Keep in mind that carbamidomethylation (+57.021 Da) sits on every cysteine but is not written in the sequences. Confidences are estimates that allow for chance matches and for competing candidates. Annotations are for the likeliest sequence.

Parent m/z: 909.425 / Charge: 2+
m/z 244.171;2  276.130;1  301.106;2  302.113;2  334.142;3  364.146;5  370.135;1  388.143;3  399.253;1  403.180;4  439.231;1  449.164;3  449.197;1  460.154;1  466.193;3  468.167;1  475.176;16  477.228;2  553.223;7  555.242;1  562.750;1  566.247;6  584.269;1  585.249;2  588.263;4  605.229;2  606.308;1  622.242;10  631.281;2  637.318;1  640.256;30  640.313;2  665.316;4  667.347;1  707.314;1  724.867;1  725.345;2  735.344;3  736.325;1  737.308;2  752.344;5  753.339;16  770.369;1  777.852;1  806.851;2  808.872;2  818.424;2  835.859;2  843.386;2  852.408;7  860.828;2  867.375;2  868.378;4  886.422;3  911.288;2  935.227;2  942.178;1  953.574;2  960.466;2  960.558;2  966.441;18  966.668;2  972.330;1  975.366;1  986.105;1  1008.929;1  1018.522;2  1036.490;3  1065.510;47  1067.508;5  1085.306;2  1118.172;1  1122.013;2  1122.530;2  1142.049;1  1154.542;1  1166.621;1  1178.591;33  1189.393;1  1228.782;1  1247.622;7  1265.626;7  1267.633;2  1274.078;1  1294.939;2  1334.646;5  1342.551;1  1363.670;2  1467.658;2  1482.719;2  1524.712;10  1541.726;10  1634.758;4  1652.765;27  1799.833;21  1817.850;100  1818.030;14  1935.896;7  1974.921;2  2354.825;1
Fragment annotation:
466.193: y4
553.223: y5 +S
640.256: y6 +S
753.339: y7 +I
852.408: y8 +V
566.247: b5
665.316: b6 +V
752.344: b7 +S
867.375: b8 +D
966.441: b9 +V
1065.510: b10 +V
1178.591: b11 +I
1265.626: b12 +S
1524.712: b15 +SDG
1652.765: b16 +Q
334.142: y3-NH3
449.164: y4-NH3
622.242: y6-H2O
1247.622: b12-H2O
1334.646: b13-H2O
725.345: b14-H2O++
1634.758: b16-H2O
637.318: a6
1817.850: parent
388.143: int. SDGQ
403.180: int. ISSD
Likeliest peptide: GHSHFVSDVVISSDGQF
Chance of being right: 99%
Lower-ranked matches: none close
Molecular formula: C80H116N22O27
Calculated monoisotopic mass: 1816.8380 Da
Share of listed intensity explained: 66%
Bond coverage: 11 of 16
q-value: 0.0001
Precursor neutral mass: 1816.835 Da
Residues the ladder does not order: G1-F5, D14-G15

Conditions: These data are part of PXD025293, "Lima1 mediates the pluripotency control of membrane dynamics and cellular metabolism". Sampled organism(s): Mus musculus. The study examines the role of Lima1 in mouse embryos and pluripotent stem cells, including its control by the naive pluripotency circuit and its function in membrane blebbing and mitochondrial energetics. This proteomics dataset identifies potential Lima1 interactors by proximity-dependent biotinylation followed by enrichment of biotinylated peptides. Proximity-biotinylated lysates (1 mg) digested with LysC/trypsin; biotinylated peptides enriched with anti-biotin antibody beads; C18 Stage tips; nanoElute C18 90 min gradient; timsTOF Pro positive mode PASEF. Proteolysis: trypsin. Spectra were acquired on timsTOF Pro. Fragments with a clear isotope pattern were recalculated as singly charged ions.